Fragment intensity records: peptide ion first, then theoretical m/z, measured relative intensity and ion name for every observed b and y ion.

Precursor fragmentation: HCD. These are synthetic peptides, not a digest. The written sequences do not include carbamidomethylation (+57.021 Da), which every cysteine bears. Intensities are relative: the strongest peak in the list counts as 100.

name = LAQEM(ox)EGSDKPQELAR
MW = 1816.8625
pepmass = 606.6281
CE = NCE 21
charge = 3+
175.119 / 6.6 = y1
185.128 / 40.6 = b2
313.187 / 19.6 = b3
357.201 / 19.0 = y6++
421.248 / 11.1 = y7++
442.230 / 11.1 = b4
522.278 / 11.0 = y9++
550.788 / 28.3 = y10++
615.310 / 28.0 = y11++
688.827 / 47.3 = y12++
753.349 / 83.8 = y13++
817.378 / 100.0 = y14++
822.383 / 8.8 = b15++
852.896 / 39.9 = y15++

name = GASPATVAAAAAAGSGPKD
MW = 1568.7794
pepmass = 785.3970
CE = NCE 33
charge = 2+
129.066 / 4.3 = b2
134.045 / 0.7 = y1
216.098 / 6.1 = b3
262.140 / 2.2 = y2
313.151 / 3.9 = b4
359.193 / 13.8 = y3
384.188 / 6.4 = b5
416.214 / 21.2 = y4
485.235 / 7.7 = b6
503.246 / 15.4 = y5
560.267 / 33.9 = y6
584.304 / 5.4 = b7
631.305 / 27.2 = y7
655.341 / 2.8 = b8
677.852 / 4.9 = y16++
702.342 / 29.4 = y8
726.378 / 2.5 = b9
773.379 / 34.4 = y9
797.415 / 1.1 = b10
844.416 / 45.2 = y10
868.452 / 0.9 = b11
915.453 / 55.0 = y11
939.489 / 0.8 = b12
986.490 / 100.0 = y12
1067.548 / 1.7 = b14
1085.559 / 31.9 = y13
1186.606 / 26.9 = y14
1257.643 / 10.5 = y15
1354.696 / 6.7 = y16

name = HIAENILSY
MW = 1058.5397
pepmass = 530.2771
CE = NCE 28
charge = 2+
182.081 / 44.9 = y1
251.150 / 9.8 = b2
269.113 / 79.0 = y2
283.140 / 2.0 = b5++
322.187 / 2.5 = b3
339.682 / 9.1 = b6++
382.197 / 3.9 = y3
396.224 / 5.5 = b7++
439.740 / 13.4 = b8++
451.230 / 4.5 = b4
565.273 / 44.8 = b5
678.357 / 100.0 = b6
791.441 / 36.8 = b7
878.473 / 9.6 = b8

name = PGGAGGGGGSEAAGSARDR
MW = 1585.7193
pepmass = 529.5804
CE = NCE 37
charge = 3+
155.081 / 13.6 = b2
175.119 / 12.1 = y1
212.103 / 26.3 = b3
283.140 / 8.3 = b4
402.210 / 14.7 = y8++
567.268 / 7.7 = y12++
595.779 / 8.9 = y13++
624.290 / 19.3 = y14++
652.801 / 56.1 = y15++
688.319 / 21.0 = y16++
716.830 / 37.6 = y17++
745.341 / 100.0 = y18++
803.412 / 5.4 = y8

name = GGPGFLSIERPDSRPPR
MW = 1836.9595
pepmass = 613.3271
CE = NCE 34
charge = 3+
115.050 / 1.3 = b2
175.119 / 3.9 = y1
185.116 / 0.4 = y3++
212.103 / 3.7 = b3
263.166 / 0.5 = y4++
269.124 / 7.8 = b4
272.172 / 1.0 = y2
306.682 / 100.0 = y5++
364.196 / 0.2 = y6++
369.224 / 10.0 = y3
412.722 / 2.4 = y7++
416.193 / 4.1 = b5
490.773 / 5.7 = y8++
529.277 / 1.1 = b6
555.294 / 2.8 = y9++
556.298 / 0.4 = b11++
611.836 / 2.9 = y10++
612.358 / 6.5 = y5
655.352 / 15.0 = y11++
711.894 / 15.6 = y12++
727.385 / 0.5 = y6
735.378 / 0.7 = b14++
785.428 / 6.7 = y13++
813.939 / 11.1 = y14++
824.437 / 1.0 = y7
832.431 / 0.4 = b16++
862.466 / 1.4 = y15++
1014.537 / 0.4 = b10
1226.616 / 9.6 = b12